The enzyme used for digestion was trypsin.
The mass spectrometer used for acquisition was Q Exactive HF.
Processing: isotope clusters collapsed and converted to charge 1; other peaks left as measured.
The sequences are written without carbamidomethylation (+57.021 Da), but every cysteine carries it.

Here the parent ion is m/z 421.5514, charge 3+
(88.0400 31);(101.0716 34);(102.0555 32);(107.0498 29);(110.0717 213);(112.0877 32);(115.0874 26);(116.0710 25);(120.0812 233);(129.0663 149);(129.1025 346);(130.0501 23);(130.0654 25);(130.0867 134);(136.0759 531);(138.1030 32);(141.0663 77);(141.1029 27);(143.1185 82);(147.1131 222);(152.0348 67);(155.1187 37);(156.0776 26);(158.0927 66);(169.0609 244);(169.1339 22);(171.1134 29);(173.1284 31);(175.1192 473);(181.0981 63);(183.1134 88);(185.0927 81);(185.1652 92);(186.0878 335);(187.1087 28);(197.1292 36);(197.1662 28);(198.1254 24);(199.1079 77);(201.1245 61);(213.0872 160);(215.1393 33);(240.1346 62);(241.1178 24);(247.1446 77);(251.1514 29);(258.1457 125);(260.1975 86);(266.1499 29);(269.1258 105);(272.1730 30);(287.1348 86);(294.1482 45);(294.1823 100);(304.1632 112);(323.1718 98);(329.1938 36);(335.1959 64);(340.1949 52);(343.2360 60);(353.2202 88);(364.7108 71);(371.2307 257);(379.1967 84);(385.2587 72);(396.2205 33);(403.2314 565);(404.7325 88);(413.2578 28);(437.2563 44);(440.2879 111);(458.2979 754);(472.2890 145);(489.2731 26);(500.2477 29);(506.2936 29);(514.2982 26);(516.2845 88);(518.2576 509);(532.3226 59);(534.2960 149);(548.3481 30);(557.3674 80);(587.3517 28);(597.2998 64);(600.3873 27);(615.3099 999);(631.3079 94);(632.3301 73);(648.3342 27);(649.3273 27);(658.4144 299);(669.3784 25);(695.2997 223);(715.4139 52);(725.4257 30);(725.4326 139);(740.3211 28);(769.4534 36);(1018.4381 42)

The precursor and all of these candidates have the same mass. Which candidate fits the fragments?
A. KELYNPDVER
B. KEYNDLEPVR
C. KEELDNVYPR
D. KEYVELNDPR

Which one? A, KELYNPDVER. b and y ions that find a matching peak: 9 for A, 2 for B, 6 for C and 4 for D.

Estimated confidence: very high
Ions assigned: 615.3099 (y5) | 403.2314 (y3) | 136.0759 (imm(Y)) | 518.2576 (y4) | 175.1192 (y1) | 371.2307 (b3) | 534.2960 (b4) | 258.1457 (b2) | 304.1632 (y2) | 631.3079 (b5-17) | 353.2202 (b3-18) | 516.2845 (b4-18) | 287.1348 (y2-17) | 158.0927 (y1-17) | 597.2998 (y5-18) | 240.1346 (b2-18) | 343.2360 (a3) | 112.0877 (imm(R-17)) | 102.0555 (imm(E)) | 88.0400 (imm(D)) | 500.2477 (y4-18) | 648.3342 (b5) | 241.1178 (b2-17)